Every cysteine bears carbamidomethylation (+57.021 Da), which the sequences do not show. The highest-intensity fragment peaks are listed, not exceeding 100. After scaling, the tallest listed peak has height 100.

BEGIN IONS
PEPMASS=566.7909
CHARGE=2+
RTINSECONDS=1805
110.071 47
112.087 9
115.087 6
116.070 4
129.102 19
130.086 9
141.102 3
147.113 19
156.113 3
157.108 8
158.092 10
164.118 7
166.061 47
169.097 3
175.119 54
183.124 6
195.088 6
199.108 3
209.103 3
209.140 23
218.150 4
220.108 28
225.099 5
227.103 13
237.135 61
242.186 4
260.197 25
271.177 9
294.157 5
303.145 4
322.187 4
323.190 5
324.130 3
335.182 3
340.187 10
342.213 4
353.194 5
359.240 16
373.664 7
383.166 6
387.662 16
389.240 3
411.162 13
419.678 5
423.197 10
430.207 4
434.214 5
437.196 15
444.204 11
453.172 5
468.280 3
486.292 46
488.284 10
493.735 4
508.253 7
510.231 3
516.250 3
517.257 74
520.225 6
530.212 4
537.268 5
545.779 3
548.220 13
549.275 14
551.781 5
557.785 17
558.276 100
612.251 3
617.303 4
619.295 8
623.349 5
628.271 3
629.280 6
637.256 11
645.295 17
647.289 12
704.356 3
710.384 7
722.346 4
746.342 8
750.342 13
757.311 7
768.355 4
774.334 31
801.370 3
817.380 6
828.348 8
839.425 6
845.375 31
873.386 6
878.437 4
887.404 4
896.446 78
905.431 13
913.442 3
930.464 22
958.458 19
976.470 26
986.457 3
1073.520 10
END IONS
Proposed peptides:
- VHGESHPELK (99%)
Modifications: none | Elemental formula: C49H77N15O16 | Intensity explained: 52% | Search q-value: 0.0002 | Observed mass: 1131.567 Da | Residues whose order the peaks leave open: none
Fragment annotation: 110.071 imm H, 129.102 y1-H2O, 130.086 y1-NH3, 147.113 y1, 195.088 int HG, 199.108 int PE-CO, 209.140 a2, 225.099 int SH, 227.103 int PE, 237.135 b2, 242.186 y2-H2O, 260.197 y2, 294.157 b3, 324.130 int HGE, 340.187 int PEL, 389.240 y3, 411.162 int HGES, 423.197 b4, 437.196 b8++, 468.280 y4-H2O, 486.292 y4, 493.735 b9++, 508.253 y9-H2O++, 510.231 b5, 517.257 y9++, 557.785 p-H2O++, 558.276 p-NH3++, 619.295 a6, 623.349 y5, 629.280 b6-H2O, 647.289 b6, 710.384 y6, 839.425 y7, 873.386 b8, 878.437 y8-H2O, 896.446 y8

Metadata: Enzymatic digestion was performed using trypsin. For these measurements the instrument was Orbitrap Exploris 480 and fragmentation was done by HCD.